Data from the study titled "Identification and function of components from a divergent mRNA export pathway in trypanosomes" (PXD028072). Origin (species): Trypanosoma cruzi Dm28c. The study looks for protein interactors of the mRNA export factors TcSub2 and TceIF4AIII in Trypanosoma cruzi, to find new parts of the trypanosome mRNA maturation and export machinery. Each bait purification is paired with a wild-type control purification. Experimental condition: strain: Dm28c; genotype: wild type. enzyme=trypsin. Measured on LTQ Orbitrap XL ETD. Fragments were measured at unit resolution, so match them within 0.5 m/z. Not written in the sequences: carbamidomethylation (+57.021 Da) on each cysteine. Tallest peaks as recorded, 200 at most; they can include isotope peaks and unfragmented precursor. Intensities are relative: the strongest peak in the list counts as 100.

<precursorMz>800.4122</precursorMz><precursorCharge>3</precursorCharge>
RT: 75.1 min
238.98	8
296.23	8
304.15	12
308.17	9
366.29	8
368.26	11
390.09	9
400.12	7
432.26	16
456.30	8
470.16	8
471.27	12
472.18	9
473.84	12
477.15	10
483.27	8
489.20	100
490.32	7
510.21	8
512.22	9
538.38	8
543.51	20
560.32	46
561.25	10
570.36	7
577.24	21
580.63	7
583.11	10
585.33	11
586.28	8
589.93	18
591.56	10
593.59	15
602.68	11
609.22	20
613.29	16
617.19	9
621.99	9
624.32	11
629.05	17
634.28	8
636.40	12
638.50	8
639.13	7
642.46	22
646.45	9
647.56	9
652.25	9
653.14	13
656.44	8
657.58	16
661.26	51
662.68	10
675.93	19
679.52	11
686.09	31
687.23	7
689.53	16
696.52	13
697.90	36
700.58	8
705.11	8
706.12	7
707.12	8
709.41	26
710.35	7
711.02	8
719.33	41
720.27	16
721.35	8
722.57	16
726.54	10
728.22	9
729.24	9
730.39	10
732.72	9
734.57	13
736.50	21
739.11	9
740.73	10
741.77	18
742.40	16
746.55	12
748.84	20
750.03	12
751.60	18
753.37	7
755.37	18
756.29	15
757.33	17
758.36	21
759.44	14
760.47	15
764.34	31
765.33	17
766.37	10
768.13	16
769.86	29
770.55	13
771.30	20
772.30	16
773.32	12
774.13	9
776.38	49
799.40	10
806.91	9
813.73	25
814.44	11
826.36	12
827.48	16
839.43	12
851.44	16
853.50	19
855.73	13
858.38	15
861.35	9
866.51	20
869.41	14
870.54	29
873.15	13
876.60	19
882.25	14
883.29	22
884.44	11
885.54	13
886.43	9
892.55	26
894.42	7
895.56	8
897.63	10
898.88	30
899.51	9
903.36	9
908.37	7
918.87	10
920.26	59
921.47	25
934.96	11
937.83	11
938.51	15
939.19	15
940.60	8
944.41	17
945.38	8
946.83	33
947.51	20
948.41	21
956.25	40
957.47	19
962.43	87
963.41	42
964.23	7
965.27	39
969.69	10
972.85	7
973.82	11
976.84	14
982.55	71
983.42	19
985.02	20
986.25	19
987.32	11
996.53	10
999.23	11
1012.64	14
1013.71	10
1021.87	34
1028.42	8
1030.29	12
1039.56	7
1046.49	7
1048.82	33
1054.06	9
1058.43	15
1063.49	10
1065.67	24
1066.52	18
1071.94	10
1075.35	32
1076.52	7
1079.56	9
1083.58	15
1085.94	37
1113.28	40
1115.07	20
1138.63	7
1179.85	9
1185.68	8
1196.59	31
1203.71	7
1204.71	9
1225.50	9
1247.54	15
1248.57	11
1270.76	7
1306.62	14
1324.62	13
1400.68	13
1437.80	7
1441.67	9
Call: DLELNGQLVTLQIWDTAGQER
Confidence: 99%
Modifications: none
Calculated monoisotopic mass: 2398.2129 Da
Precursor mass error: +0.8 ppm
Organism: Trypanosoma cruzi
Observed mass: 2398.215 Da
Matched peaks: y2 +ER = 304.15, y3 +Q = 432.26, y4 +G = 489.20, y5 +A = 560.32, y6 +T = 661.26, y7 +D = 776.38, y8 +W = 962.43, y9 +I = 1075.35, y12++ +TLQ = 709.41, y17++ = 965.27, y18++ +L = 1021.87, y19++ +E = 1085.94, b4 = 471.27, b5 +N = 585.33, b9 = 982.55, b10 +T = 1083.58, b11 +L = 1196.59, b12 +Q = 1324.62, b13 +I = 1437.80, b13++ = 719.33, b16++ +WDT = 920.26, b17++ +A = 956.25, b19++ +GQ = 1048.82, b20++ +E = 1113.28, y8-H2O = 944.41, y9-NH3 = 1058.43, b6-H2O = 624.32, b7-NH3 = 753.37, b19-H2O++ = 1039.56, y4 isotope = 490.32, y5 isotope = 561.25, y8 isotope = 963.41, b9 isotope = 983.42, y9 isotope = 1076.52